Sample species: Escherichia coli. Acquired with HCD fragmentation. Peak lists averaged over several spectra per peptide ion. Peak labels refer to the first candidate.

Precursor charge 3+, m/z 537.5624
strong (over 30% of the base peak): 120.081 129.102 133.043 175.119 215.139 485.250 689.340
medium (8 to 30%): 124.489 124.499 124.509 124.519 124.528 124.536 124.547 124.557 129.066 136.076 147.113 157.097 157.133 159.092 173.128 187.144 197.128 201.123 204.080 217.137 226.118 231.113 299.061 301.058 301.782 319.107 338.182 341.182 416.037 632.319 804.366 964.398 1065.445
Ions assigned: y1 +R (175.12), y2 +Y (338.18), y3 +F (485.25), y4 +F (632.32), y5 +G (689.34), y6 +D (804.37), y7 +C(cam) (964.40), y8 +T (1065.45), b2 +GV (157.10), b3-18 (226.12), a2 (129.10), SAC(cam) internal (319.11), Imm-F (120.08), Imm-C(cam) (133.04), Imm-Y (136.08)
First choice: GVSAC(cam)ATC(cam)DGFFYR - 0.99
Modifications: carbamidomethylation on C5 and carbamidomethylation on C8
Intensity explained: 57%
Cleavages seen: 9 of 13
Species: Escherichia coli